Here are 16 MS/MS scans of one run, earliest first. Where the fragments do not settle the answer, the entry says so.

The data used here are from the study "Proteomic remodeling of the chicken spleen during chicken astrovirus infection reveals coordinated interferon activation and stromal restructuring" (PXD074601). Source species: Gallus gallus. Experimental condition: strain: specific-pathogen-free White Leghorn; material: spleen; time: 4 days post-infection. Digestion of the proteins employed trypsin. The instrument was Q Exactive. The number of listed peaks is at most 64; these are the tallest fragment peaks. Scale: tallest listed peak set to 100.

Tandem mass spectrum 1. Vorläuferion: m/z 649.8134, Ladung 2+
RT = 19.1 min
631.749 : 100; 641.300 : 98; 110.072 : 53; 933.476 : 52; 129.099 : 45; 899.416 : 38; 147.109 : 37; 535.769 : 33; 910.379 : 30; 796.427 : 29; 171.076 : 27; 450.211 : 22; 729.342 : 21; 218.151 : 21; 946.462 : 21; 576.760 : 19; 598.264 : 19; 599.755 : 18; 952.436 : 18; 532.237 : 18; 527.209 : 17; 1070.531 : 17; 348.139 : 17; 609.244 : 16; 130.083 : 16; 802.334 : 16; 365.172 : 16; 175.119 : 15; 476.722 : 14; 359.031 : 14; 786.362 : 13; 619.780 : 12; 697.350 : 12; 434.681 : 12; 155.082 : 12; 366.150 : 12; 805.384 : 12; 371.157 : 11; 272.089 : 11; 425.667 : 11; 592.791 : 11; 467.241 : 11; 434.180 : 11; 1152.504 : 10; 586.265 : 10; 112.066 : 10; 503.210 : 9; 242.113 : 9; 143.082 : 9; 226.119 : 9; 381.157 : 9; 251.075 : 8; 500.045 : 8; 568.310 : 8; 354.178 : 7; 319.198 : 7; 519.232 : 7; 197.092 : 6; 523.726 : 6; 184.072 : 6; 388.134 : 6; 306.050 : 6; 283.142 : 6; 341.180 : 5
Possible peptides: {"NNHHVENITAK with a sodium ion in place of a proton (+21.982 Da); the site is not settled": "probable"}
Fragment matches: 110.072 (imm H), 218.151 (y2), 319.198 (y3), 348.139 (b3-H2O), 366.150 (b3), 425.667 (b7-NH3²⁺), 434.180 (b7²⁺), 467.241 (y8²⁺), 503.210 (b4), 532.237 (b9-H2O²⁺), 535.769 (y9²⁺), 576.760 (b10²⁺), 592.791 (y10²⁺), 641.300 (p-NH3²⁺), 697.350 (y6), 796.427 (y7), 933.476 (y8), 1070.531 (y9), 1152.504 (b10)

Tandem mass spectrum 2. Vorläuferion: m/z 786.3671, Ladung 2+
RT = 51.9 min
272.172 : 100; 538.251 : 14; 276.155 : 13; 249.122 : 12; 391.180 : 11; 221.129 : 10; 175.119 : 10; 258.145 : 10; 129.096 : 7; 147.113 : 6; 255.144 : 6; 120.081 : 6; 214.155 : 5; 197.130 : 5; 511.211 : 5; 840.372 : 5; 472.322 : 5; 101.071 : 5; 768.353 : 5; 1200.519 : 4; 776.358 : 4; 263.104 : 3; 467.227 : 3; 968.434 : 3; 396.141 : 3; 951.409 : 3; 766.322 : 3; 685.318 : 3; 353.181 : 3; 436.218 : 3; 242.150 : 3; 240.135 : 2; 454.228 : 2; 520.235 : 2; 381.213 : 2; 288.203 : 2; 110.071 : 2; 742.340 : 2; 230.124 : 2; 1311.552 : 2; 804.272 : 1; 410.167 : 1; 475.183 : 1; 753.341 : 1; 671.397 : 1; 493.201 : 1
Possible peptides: {"QLQTMQSENESFK at M+2": "confident"}
Cleavages seen: 7 of 12
Fragment matches: 101.071 (a1), 120.081 (imm F), 147.113 (y1), 214.155 (a2), 242.150 (b2), 353.181 (b3-NH3), 381.213 (y3), 454.228 (b4-NH3), 753.341 (y6), 776.358 (p-H2O²⁺), 840.372 (y7), 951.409 (y8-NH3), 968.434 (y8), 1200.519 (y10), 1311.552 (y11-NH3)

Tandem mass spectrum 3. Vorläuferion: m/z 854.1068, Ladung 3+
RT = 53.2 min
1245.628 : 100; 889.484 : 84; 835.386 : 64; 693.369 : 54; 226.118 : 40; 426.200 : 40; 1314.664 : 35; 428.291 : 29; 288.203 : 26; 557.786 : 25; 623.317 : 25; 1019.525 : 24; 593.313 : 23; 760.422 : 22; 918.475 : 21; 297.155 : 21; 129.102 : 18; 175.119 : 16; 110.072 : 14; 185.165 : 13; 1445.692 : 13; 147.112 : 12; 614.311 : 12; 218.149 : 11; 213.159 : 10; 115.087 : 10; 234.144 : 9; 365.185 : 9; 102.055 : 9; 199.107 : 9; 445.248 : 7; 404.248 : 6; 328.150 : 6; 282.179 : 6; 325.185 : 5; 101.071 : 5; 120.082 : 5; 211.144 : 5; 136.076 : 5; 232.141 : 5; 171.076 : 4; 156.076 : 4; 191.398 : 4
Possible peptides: {"KEAHQVPVPQAEPETSASSSAPLAK at M+1": "probable"}
Cleavages seen: 11 of 24
Fragment matches: 101.071 (imm Q), 102.055 (imm E), 110.072 (imm H), 129.102 (y1-H2O), 147.112 (y1), 211.144 (internal PL), 218.149 (y2), 226.118 (internal PQ), 282.179 (internal APL), 297.155 (internal PQA), 325.185 (internal QVP), 328.150 (internal PET), 428.291 (y4), 445.248 (b8²⁺), 593.313 (b11²⁺), 614.311 (y13-H2O²⁺), 623.317 (y13²⁺), 693.369 (b6), 760.422 (y8), 889.484 (b8), 918.475 (y10), 1019.525 (y11), 1245.628 (y13), 1314.664 (b12), 1445.692 (y15)

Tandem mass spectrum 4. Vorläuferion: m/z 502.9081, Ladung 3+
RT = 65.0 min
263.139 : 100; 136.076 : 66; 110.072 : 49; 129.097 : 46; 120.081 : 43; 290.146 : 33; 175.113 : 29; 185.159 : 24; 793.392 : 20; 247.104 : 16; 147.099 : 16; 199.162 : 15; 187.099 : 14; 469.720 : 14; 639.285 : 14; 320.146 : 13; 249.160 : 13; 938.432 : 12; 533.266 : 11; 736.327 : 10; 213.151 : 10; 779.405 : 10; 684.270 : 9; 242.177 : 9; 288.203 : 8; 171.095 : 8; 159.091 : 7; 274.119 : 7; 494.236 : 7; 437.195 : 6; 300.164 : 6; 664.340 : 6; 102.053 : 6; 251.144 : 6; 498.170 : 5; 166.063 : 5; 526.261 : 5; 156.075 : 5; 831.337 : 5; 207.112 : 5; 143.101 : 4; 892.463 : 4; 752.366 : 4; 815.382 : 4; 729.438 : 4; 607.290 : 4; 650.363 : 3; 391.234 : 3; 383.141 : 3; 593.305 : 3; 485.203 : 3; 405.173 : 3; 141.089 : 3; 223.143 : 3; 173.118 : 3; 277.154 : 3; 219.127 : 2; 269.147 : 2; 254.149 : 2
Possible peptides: {"QYYIGEIHPDDR at M+1": "confident"}
Cleavages seen: 6 of 11
Fragment matches: 102.053 (imm E), 110.072 (imm H), 136.076 (imm Y), 274.119 (b2-H2O), 290.146 (y2), 320.146 (y5²⁺), 405.173 (y3), 469.720 (y8²⁺), 485.203 (y4-NH3), 494.236 (b8-NH3²⁺), 526.261 (y9²⁺), 607.290 (b5-H2O), 639.285 (y5), 736.327 (b6-H2O), 752.366 (y6), 938.432 (y8)

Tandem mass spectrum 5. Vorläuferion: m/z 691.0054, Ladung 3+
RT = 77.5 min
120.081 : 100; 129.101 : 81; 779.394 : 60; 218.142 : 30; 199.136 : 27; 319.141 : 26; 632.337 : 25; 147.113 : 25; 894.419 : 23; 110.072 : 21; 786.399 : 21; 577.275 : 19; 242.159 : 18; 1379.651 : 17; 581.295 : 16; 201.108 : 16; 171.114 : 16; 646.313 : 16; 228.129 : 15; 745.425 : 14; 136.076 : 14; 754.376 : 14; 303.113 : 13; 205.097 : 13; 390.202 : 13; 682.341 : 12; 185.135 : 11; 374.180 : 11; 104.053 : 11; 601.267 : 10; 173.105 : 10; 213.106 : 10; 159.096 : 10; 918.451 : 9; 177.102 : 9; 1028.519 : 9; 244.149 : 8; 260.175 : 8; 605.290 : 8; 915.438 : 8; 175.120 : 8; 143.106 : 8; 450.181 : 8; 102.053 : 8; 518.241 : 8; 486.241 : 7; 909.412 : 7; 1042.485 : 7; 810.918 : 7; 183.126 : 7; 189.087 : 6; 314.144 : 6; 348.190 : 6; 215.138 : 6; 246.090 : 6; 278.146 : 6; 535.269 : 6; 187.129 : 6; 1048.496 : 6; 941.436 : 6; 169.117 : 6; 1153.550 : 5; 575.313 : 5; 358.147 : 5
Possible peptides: {"FGNMLKPEMKDPTFSEAK at M+1": "confident"}
Cleavages seen: 12 of 17
Fragment matches: 104.053 (imm M), 120.081 (imm F), 129.101 (y1-H2O), 147.113 (y1), 177.102 (a2), 205.097 (b2), 246.090 (internal NM), 303.113 (internal GNM), 319.141 (b3), 390.202 (y7²⁺), 450.181 (b4), 486.241 (internal KPEM), 581.295 (y5), 601.267 (internal PEMKD), 646.313 (b11²⁺), 682.341 (y6), 754.376 (y13²⁺), 779.394 (y7), 810.918 (y14²⁺), 894.419 (y8), 1048.496 (b9), 1153.550 (y10), 1379.651 (y12)

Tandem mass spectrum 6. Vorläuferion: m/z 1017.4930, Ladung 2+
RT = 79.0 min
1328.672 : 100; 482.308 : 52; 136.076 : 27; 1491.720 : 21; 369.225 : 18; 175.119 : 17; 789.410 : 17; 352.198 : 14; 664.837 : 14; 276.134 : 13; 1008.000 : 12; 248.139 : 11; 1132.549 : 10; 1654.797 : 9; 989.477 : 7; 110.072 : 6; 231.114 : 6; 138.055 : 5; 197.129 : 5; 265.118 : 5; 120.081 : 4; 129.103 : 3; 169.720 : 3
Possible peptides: {"QFTYYPVVEDKEEVER at M+3": "probable"}
Cleavages seen: 7 of 15
Fragment matches: 120.081 (imm F), 136.076 (imm Y), 175.119 (y1), 197.129 (internal PV), 248.139 (a2), 265.118 (internal TY), 276.134 (b2), 664.837 (y11²⁺), 789.410 (y6), 1132.549 (y9), 1328.672 (y11), 1491.720 (y12), 1654.797 (y13)

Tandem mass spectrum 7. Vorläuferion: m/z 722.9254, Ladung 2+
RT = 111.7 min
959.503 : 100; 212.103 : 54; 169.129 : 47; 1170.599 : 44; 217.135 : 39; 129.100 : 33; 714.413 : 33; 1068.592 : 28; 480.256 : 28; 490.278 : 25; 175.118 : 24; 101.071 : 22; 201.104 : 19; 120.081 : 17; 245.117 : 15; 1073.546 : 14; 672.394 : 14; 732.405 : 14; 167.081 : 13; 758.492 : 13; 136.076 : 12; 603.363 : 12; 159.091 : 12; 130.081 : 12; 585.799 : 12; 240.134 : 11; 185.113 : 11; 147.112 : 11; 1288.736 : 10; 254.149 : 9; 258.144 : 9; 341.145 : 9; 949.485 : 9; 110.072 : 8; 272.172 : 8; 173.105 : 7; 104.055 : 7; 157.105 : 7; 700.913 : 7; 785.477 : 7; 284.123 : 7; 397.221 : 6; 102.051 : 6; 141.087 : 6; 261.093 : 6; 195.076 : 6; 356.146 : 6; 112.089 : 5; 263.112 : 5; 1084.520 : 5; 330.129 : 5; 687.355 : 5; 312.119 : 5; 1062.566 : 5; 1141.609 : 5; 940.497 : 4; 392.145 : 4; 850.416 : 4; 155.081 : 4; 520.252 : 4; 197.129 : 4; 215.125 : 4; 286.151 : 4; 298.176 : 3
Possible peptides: {"RLLIVYPWTQR": "probable"}
Cleavages seen: 6 of 10
Fragment matches: 101.071 (imm Q), 136.076 (imm Y), 159.091 (imm W), 175.118 (y1), 286.151 (y2-NH3), 687.355 (y5), 714.413 (p-NH3²⁺), 758.492 (b6), 850.416 (y6), 949.485 (y7), 1062.566 (y8), 1288.736 (y10)

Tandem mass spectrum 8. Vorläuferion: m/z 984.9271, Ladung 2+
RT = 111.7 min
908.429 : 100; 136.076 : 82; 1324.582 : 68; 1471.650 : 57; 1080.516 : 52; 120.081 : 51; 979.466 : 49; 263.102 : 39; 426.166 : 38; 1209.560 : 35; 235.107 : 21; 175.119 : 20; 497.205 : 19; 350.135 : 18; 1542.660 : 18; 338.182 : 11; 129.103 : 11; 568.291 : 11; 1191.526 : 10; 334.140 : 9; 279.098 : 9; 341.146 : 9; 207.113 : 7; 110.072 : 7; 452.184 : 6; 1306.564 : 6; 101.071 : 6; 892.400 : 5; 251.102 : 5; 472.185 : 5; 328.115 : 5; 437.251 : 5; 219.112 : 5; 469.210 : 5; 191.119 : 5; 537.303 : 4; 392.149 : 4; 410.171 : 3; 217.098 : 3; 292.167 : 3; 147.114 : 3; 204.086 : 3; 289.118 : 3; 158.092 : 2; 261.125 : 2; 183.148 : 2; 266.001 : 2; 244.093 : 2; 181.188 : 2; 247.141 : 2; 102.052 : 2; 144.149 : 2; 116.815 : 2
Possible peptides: {"FDYAFDETAPNEMVYR at M+1": "confident"}
Cleavages seen: 12 of 15
Fragment matches: 120.081 (imm F), 136.076 (imm Y), 158.092 (y1-NH3), 175.119 (y1), 191.119 (internal AF-CO), 219.112 (internal AF), 235.107 (a2), 244.093 (internal NE), 251.102 (internal DY-CO), 263.102 (b2), 279.098 (internal DY), 334.140 (internal AFD), 338.182 (y2), 341.146 (internal PNE), 350.135 (internal DYA), 426.166 (b3), 437.251 (y3), 469.210 (a4), 472.185 (internal PNEM), 497.205 (b4), 568.291 (y4), 908.429 (y7), 979.466 (y8), 1080.516 (y9), 1209.560 (y10), 1306.564 (y11-H2O), 1324.582 (y11), 1471.650 (y12)

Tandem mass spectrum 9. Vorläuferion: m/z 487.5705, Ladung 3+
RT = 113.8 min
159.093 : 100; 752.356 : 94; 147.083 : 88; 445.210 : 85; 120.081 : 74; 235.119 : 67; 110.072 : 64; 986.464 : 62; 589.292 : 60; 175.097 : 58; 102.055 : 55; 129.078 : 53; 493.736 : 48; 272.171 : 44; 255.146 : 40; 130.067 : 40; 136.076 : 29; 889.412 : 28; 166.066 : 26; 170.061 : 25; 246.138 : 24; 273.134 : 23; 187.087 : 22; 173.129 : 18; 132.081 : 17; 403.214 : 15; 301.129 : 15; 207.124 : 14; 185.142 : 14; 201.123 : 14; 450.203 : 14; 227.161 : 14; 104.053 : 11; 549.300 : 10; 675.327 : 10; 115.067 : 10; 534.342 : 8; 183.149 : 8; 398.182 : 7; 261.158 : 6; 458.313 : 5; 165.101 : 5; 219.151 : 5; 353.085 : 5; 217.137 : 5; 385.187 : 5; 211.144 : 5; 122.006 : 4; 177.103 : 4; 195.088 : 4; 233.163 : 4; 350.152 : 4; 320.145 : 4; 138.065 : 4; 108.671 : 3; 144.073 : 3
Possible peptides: {"SSWLPHYWMPR at M+1": "confident"}
Cleavages seen: 6 of 10
Fragment matches: 104.053 (imm M), 110.072 (imm H), 136.076 (imm Y), 159.093 (imm W), 183.149 (internal LP-CO), 207.124 (internal PH-CO), 211.144 (internal LP), 235.119 (internal PH), 255.146 (y2-NH3), 272.171 (y2), 273.134 (internal HY-CO), 301.129 (internal HY), 350.152 (internal YW), 398.182 (internal PHY), 403.214 (y3), 445.210 (y6²⁺), 493.736 (y7²⁺), 589.292 (y4), 752.356 (y5), 889.412 (y6), 986.464 (y7)

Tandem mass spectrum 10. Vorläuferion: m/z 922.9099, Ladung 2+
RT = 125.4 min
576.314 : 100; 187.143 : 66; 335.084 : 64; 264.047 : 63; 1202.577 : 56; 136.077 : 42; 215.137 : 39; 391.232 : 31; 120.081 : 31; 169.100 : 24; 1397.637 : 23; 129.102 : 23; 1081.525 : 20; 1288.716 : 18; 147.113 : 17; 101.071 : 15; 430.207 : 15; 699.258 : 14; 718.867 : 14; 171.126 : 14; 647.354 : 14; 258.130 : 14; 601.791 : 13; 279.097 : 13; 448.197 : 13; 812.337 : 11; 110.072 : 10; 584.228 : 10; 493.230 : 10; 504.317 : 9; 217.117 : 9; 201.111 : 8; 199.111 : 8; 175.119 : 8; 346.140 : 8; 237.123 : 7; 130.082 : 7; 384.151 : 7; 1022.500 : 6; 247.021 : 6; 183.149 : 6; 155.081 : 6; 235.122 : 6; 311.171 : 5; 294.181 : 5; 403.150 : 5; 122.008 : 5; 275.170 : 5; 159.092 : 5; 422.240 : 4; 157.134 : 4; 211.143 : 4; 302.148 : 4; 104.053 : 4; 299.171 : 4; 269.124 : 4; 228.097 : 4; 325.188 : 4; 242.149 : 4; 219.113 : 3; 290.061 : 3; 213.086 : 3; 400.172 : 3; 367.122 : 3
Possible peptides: {"C[Methylthio]NAIGQMATDFAPGFQK": "confident"}
Cleavages seen: 9 of 16
Fragment matches: 101.071 (imm Q), 104.053 (imm M), 120.081 (imm F), 122.008 (a1), 129.102 (y1-H2O), 147.113 (y1), 242.149 (internal AIG), 247.021 (b2-NH3), 264.047 (b2), 275.170 (y2), 299.171 (internal NAI), 302.148 (internal PGF), 335.084 (b3), 422.240 (y3), 430.207 (internal PGFQ), 576.314 (y5), 647.354 (y6), 1081.525 (y10), 1397.637 (y13)

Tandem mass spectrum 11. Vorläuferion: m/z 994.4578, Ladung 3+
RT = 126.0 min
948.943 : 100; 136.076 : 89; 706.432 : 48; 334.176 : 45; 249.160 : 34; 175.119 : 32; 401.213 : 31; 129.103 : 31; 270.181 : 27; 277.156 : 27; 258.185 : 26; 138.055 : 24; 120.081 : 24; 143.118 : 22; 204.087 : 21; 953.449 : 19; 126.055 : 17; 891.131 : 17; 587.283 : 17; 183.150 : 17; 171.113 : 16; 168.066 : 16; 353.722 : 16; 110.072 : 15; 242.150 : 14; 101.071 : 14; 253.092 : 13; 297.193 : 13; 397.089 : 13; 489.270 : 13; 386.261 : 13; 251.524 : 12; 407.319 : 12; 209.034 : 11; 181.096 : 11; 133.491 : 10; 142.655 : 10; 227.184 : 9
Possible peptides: {"LYGLSSDNSFPAGVTDDYEAYKWPER at M+1": "possible", "LYGLSSDN[Deamidated]SFPAGVTDDYEAYKWPER": "unlikely"}
The 1 Da shift has two readings: isotope or deamidation.
Fragment matches for the leading candidate: 120.081 (imm F), 136.076 (imm Y), 143.118 (internal GL-CO), 171.113 (internal GL), 175.119 (y1), 249.160 (a2), 277.156 (b2), 334.176 (b3), 401.213 (y3), 948.943 (y16²⁺)

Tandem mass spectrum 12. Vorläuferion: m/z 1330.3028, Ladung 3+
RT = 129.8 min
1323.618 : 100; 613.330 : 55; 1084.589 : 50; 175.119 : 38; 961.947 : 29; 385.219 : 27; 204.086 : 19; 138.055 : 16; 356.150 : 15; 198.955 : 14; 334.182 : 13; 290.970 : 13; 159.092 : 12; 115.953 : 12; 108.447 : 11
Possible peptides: {"RLDIDQYDENRFVEEPEEAAAAEPDASPEVEALLR at M+2": "possible"}
Fragment matches: 175.119 (y1), 385.219 (b3), 613.330 (b5), 961.947 (b15²⁺), 1084.589 (y10), 1323.618 (p-H2O³⁺)

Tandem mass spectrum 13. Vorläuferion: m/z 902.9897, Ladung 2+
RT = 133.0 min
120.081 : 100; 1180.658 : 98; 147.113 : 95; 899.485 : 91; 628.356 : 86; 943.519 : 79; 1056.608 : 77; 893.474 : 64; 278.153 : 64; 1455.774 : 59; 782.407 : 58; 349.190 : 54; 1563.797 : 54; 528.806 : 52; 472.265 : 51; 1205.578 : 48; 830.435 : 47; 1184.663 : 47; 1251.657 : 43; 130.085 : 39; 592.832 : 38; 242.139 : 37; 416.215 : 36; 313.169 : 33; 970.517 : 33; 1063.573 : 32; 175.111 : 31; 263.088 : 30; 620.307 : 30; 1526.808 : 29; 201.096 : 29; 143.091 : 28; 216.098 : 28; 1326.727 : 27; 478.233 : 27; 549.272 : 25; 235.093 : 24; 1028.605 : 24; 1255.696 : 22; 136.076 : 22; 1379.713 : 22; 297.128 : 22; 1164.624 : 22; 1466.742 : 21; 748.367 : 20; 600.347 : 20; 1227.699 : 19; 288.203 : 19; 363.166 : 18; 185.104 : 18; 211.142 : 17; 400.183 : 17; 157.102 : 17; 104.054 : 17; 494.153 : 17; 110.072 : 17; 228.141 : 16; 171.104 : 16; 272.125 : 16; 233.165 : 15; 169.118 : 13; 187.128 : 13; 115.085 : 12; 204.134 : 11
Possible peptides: {"RVASSVTELIQAAEAMK at M+1": "confident"}
Cleavages seen: 10 of 16
Fragment matches: 104.054 (imm M), 130.085 (y1-NH3), 147.113 (y1), 272.125 (internal AAE), 278.153 (y2), 349.190 (y3), 400.183 (internal QAAE), 472.265 (b9²⁺), 478.233 (y4), 528.806 (b10²⁺), 549.272 (y5), 592.832 (b11²⁺), 600.347 (b6), 620.307 (y6), 628.356 (b12²⁺), 748.367 (y7), 830.435 (b8), 893.474 (p-H2O²⁺), 943.519 (b9), 1028.605 (a10), 1056.608 (b10), 1184.663 (b11), 1227.699 (a12), 1255.696 (b12), 1326.727 (b13), 1455.774 (b14), 1526.808 (b15)

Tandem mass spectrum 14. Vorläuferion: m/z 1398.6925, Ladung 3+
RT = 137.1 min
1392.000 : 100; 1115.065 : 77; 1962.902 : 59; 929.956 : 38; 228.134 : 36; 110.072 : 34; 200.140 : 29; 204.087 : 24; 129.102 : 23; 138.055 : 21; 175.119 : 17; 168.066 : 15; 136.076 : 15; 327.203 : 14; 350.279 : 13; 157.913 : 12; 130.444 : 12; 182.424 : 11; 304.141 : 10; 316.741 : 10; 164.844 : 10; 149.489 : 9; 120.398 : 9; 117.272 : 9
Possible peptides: {"NLVQDKDHIMEHLEGVIEKPESEMSPQELQLHYFK at M+3": "possible"}
Fragment matches: 110.072 (imm H), 129.102 (y1-H2O), 136.076 (imm Y), 200.140 (a2), 228.134 (b2), 327.203 (b3), 929.956 (b16²⁺), 1115.065 (b19²⁺), 1392.000 (p-NH3³⁺), 1962.902 (y16)

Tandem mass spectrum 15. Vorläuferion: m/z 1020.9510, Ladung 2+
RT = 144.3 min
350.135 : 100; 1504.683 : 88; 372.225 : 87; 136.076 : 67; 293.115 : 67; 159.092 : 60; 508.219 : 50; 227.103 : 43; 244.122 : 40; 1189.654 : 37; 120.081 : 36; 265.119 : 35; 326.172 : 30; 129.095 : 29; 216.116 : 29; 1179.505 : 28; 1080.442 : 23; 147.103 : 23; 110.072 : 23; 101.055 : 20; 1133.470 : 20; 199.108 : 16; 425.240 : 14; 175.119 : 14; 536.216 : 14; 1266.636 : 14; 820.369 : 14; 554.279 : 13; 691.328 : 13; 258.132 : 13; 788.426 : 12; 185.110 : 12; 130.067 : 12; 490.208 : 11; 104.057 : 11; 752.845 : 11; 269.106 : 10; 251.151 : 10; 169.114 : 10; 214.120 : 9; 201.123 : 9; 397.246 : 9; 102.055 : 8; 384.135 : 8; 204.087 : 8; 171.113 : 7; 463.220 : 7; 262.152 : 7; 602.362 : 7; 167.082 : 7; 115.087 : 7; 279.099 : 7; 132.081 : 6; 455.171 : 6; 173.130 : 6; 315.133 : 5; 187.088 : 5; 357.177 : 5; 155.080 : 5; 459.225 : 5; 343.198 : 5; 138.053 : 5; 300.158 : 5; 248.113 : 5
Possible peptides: {"YEGWPEVVEMEGC[Methylthio]IPQK at M+1": "confident"}
Cleavages seen: 7 of 16
Fragment matches: 102.055 (imm E), 136.076 (imm Y), 159.092 (imm W), 199.108 (internal PE-CO), 227.103 (internal PE), 265.119 (a2), 293.115 (b2), 326.172 (internal PEV), 350.135 (b3), 372.225 (y3), 425.240 (internal PEVV), 459.225 (internal VVEM), 508.219 (a4), 536.216 (b4), 554.279 (internal PEVVE), 691.328 (y6), 752.845 (y13²⁺), 820.369 (y7), 1080.442 (y9), 1504.683 (y13)

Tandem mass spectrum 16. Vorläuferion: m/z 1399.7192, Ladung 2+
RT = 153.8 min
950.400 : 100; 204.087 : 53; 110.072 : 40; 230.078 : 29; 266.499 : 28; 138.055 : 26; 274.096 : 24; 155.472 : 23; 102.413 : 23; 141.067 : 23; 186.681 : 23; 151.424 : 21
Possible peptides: {"NDANPETHAFVTSPEIVTALSIAGTLK at M+2": "possible", "NDAN[Deamidated]PETHAFVTSPEIVTALSIAGTLK at M+1": "unlikely"}
The 1 Da shift has two readings: isotope or deamidation.
Fragment matches for the leading candidate: 110.072 (imm H), 230.078 (b2), 950.400 (b9)